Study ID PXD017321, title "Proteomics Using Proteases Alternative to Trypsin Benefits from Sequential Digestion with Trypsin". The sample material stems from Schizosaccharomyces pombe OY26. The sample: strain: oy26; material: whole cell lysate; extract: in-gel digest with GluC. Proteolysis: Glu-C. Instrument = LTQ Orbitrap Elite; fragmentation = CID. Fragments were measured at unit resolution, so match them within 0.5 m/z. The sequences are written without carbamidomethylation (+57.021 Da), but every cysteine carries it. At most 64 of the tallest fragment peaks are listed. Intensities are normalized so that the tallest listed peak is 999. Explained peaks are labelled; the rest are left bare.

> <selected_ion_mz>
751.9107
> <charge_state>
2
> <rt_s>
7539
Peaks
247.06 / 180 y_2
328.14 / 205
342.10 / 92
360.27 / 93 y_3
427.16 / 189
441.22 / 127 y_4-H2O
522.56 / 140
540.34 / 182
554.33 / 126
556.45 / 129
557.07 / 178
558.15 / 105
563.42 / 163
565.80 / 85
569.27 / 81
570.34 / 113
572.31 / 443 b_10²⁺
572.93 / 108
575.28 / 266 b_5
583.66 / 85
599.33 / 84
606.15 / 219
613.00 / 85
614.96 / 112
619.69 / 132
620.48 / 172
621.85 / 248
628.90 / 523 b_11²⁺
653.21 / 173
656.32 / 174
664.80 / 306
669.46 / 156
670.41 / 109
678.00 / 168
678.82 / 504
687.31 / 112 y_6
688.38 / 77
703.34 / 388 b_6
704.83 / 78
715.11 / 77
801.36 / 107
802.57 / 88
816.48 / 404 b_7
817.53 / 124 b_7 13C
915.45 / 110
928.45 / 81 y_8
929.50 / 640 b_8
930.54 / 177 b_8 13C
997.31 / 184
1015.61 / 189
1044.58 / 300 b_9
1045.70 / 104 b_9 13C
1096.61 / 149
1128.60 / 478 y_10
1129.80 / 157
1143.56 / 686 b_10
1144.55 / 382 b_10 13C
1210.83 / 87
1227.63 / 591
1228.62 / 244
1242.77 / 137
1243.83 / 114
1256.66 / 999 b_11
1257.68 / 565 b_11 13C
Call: KMN(+0.98)SLQLLDVLVE 0.90
Chemical formula: C66H115N15O22S
Theoretical neutral mass: 1501.8062 Da
Mass error: +0.4 ppm
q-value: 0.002
Precursor neutral mass: 1501.807 Da